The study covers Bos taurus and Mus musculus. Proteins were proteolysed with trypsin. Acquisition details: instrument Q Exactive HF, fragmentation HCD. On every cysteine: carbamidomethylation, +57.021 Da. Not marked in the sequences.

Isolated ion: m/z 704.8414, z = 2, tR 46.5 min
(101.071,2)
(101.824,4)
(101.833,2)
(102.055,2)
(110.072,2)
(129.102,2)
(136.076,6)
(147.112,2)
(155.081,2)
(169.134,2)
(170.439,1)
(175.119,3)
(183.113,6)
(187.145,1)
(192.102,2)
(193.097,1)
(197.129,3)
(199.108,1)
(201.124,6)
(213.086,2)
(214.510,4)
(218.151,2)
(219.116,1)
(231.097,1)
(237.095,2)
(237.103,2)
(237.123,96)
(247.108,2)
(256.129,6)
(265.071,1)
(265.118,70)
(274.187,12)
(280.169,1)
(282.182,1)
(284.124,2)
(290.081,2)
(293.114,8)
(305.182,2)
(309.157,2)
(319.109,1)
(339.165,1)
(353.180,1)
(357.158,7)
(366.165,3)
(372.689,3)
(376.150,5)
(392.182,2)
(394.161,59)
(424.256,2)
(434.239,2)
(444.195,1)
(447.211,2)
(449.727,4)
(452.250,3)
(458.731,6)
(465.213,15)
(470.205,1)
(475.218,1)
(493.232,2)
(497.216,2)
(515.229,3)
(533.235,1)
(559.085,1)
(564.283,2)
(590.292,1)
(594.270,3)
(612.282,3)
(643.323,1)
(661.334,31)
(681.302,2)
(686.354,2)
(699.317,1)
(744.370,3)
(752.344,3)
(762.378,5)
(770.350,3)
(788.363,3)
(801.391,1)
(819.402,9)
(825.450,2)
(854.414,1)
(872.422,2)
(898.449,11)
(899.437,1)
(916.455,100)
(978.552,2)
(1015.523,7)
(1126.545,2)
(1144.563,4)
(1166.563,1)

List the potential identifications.
- TYEVPGTPVCSAK, 0.99

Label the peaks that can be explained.
916.46 is y9, 237.12 is a2, 265.12 is b2, 394.16 is b3, 661.33 is y6, 465.21 is y4, 898.45 is y9-H2O, 819.40 is y8, 293.11 is YE internal, 1015.52 is y10, 357.16 is PVC internal, 136.08 is imm(Y), 201.12 is y2-NH3, 256.13 is PGT internal, 458.73 is y9^2, 762.38 is y7, 376.15 is b3-H2O, 1144.56 is y11, 449.73 is y9-H2O^2, 452.25 is PGTPV internal, 372.69 is y7-H2O^2, 744.37 is y7-H2O, 366.17 is a3, 612.28 is PGTPVC internal, 515.23 is PVCSA internal, 197.13 is VP internal, 247.11 is b2-H2O, 169.13 is VP-CO internal, 392.18 is YEV internal, 129.10 is y1-H2O, 102.06 is imm(E), 493.23 is b4, 218.15 is y2, 305.18 is y3, 155.08 is PG internal, 564.28 is y5, 147.11 is y1, 199.11 is TP internal, 319.11 is CSA internal, 643.32 is y6-H2O, 801.39 is y8-H2O, 475.22 is b4-H2O, 353.18 is PGTP internal, 899.44 is y9-NH3

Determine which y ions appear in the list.
y1, y2, y3, y4, y5, y6, y7, y8, y9, y10 and y11.